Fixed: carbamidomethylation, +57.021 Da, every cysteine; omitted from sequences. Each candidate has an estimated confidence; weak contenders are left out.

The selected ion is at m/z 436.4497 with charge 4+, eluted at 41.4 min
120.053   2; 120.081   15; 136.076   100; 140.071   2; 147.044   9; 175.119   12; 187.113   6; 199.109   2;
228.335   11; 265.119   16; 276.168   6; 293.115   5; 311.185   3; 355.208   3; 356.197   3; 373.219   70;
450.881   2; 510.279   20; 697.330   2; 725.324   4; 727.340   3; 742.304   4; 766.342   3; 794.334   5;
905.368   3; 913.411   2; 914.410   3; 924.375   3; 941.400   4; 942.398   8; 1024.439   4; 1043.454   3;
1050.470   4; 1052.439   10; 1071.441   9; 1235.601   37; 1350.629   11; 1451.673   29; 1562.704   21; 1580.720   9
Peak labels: {"imm F": 120.081, "imm Y": 136.076, "y1": 175.119, "y3^2+": 187.113, "int(PT)": 199.109, "a2": 265.119, "y2": 276.168, "b2": 293.115, "y3-H2O": 355.208, "y3-NH3": 356.197, "y3": 373.219, "y4": 510.279, "a6": 766.342, "b6": 794.334, "b7-H2O": 905.368, "y12-NH3": 1562.704}
Assignment: YETDEREYFHPTR, confident, 99%
Modified residues: none
Theoretical neutral mass: 1741.7696 Da
Mass error: +0.0 ppm
Backbone bonds with an ion: 6 of 12
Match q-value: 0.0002
Species: Kingella kingae
Measured neutral mass: 1741.770 Da

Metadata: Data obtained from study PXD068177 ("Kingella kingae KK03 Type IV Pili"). This one is from Kingella kingae PYKK081. Proteomic identification of proteins in purified type IV pili from wild-type Kingella kingae strain KK03, used to find the minor pilins that make up the pilus. A single pilus preparation was analysed; the rest of the study used genetics, adherence, motility and transformation assays. Sample details: strain: KK03; genotype: wild type; material: purified type IV pili; medium: chocolate agar. Cleavage enzyme: trypsin. Note that the instrument was Orbitrap Exploris 480.